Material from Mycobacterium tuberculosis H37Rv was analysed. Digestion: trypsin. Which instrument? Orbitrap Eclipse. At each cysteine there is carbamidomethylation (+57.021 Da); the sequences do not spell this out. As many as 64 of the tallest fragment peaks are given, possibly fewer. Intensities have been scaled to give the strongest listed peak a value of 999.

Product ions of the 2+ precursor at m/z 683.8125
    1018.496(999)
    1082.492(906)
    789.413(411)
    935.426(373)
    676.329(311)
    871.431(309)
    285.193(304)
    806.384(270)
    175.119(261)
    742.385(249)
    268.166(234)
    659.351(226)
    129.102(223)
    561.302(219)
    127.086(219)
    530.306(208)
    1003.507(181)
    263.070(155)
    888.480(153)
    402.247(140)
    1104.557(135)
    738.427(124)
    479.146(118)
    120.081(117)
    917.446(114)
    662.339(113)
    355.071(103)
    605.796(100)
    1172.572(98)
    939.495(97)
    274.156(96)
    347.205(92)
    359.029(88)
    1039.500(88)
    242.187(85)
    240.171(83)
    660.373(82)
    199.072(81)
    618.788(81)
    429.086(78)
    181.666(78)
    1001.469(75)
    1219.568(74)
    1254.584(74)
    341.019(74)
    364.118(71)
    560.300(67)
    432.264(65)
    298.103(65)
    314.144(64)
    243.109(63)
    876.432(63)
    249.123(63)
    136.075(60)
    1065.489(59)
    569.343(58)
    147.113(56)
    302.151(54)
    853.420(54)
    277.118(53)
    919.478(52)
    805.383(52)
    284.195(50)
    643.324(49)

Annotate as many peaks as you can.
175.119 y1 +R | 347.205 y3 +TA | 561.302 y5 +VD | 676.329 y6 +D | 789.413 y7 +L | 888.480 y8 +V | 1003.507 y9 +D | 1104.557 y10 +T | 263.070 b2 +M[Oxidation]D | 364.118 b3 +T | 479.146 b4 +D | 199.072 b2-CH4SO

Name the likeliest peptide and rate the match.
M[Oxidation]DTDVLDVDTAR [almost certain]

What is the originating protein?
UPF0047 protein Rv2556c (Rv2556c, P9WFP9), residues 1 to 12.